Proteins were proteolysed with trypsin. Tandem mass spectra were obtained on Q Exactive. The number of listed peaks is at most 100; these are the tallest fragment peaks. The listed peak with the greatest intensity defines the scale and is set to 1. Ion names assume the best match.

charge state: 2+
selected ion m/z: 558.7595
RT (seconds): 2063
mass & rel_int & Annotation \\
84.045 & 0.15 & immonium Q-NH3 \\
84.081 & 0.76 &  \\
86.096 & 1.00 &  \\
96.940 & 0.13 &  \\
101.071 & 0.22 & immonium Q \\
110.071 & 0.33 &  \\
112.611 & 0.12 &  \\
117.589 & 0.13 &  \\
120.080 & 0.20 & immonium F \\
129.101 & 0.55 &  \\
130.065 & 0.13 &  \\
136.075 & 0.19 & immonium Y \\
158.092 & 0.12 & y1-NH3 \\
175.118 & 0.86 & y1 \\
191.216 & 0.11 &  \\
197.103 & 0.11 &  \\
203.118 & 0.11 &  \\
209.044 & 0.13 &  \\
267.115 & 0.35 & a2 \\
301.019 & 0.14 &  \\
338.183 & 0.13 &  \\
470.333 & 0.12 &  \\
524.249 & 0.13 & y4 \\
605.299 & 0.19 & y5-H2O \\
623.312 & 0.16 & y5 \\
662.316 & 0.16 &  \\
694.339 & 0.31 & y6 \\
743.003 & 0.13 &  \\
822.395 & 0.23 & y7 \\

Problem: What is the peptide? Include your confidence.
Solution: M[+15.9949]FQAVYADR
Match confidence: 0.99
Alternative assignments: none close

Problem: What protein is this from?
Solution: Tll0287-like domain-containing protein (NITMOv2_1038, A0A0K2G9E0), residues 151 to 159.

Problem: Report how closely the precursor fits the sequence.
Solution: Taking 558.7608 as the calculated m/z, the error equals -2.3 ppm.

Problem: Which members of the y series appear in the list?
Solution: y1, y4, y5, y6 and y7.